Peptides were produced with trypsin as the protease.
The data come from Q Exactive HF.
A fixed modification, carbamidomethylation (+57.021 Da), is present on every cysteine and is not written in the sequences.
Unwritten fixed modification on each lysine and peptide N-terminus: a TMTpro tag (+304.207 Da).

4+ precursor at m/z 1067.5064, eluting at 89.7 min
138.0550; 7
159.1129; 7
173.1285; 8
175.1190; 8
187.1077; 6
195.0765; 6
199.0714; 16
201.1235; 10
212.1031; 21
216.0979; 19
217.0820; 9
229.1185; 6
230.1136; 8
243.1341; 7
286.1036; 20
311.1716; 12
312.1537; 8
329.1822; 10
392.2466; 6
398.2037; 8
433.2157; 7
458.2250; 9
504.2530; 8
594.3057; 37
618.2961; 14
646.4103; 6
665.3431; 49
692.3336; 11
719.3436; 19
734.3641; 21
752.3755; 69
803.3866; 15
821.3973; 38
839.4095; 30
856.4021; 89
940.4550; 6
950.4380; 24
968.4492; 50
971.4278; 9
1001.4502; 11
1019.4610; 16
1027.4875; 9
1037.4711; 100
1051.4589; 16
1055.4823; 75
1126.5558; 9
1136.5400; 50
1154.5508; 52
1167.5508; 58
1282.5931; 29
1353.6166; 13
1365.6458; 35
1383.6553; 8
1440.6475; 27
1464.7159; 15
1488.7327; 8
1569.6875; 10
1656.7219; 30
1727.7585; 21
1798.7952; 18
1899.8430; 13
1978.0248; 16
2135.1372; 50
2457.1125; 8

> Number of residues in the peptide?
39 residues long.

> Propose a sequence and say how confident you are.
SSDASSESVQTVSQIEVESLTAASESADVPDHTNANSGR (0.99)

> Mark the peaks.
y1 175.1190; y4 433.2157; y5 504.2530; y6 618.2961; y7 719.3436; y8 856.4021; y9 971.4278; y11 1167.5508; y13 1353.6166; y14 1440.6475; y15 1569.6875; y16 1656.7219; y17 1727.7585; y18 1798.7952; y19 1899.8430; y24 2457.1125; b1 392.2466; b3 594.3057; b4 665.3431; b5 752.3755; b6 839.4095; b7 968.4492; b8 1055.4823; b9 1154.5508; b11 1383.6553; y10-NH3 1051.4589; b5-H2O 734.3641; b6-H2O 821.3973; b8-H2O 1037.4711; b9-H2O 1136.5400; b11-H2O 1365.6458; b12-H2O 1464.7159; a7 940.4550; a8 1027.4875; a9 1126.5558; internal SV-CO 159.1129; internal TV-CO 173.1285; internal SV 187.1077; internal SE-H2O 199.0714; internal TV 201.1235; internal QT-H2O 212.1031; internal SQ 216.0979; internal SE 217.0820; internal EV 229.1185; internal QT 230.1136; internal IE 243.1341; internal VQT-H2O 311.1716; internal DVP 312.1537; internal VQT 329.1822; internal SQIE 458.2250

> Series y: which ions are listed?
y1, y4, y5, y6, y7, y8, y9, y11, y13, y14, y15, y16, y17, y18, y19 and y24.

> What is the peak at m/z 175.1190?
For m/z 175.1190, the assignment is y1: the last residue (R), charge 1+.

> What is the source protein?
Oxidation resistance protein 1 (Oxr1, Q4V8B0), residues 355 to 393.

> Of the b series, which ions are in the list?
b1, b3, b4, b5, b6, b7, b8, b9 and b11.